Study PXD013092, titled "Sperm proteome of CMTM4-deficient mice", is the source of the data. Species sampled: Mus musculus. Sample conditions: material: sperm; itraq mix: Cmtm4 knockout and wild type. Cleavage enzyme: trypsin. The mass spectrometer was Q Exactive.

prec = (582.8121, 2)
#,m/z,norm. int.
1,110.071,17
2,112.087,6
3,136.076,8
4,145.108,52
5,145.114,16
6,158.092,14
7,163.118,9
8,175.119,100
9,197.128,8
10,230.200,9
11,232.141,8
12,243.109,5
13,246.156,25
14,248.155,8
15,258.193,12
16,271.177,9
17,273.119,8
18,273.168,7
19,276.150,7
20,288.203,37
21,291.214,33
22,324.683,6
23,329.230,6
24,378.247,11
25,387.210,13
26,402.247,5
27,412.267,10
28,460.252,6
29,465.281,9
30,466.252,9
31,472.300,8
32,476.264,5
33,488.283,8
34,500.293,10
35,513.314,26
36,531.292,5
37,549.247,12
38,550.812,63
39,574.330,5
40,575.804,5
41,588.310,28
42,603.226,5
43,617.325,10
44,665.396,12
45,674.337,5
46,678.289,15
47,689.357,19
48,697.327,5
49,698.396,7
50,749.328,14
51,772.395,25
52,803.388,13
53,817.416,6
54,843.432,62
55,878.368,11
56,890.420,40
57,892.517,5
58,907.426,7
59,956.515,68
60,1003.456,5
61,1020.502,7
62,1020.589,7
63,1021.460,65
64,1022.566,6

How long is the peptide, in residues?
A total of 10 residues.

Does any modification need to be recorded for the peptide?
Yes, namely an iTRAQ 4-plex tag on the N-terminus and oxidation on M3.

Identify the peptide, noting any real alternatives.
[iTRAQ4plex]-LAM[Oxidation]TGAGIDR
Probability: 99%

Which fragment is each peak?
- 175.119: y1
- 460.252: y4
- 531.292: y5
- 588.310: y6
- 689.357: y7
- 907.426: y9
- 258.193: b1
- 329.230: b2
- 476.264: b3
- 158.092: y1-NH3
- 273.119: y2-NH3
- 772.395: y8-CH4SO
- 843.432: y9-CH4SO
- 412.267: b3-CH4SO
- 513.314: b4-CH4SO
- 698.396: b7-CH4SO
- 230.200: a1
- 550.812: prec-CH4SO 2+
- 112.087: R-NH3 immonium
- 145.108: cleaved tag

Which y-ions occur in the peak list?
y1, y4, y5, y6, y7 and y9.

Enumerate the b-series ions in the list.
b1, b2 and b3.

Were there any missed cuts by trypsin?
None.

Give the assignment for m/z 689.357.
m/z 689.357 is due to y7, that is, the last 7 residues (TGAGIDR), charge 1+.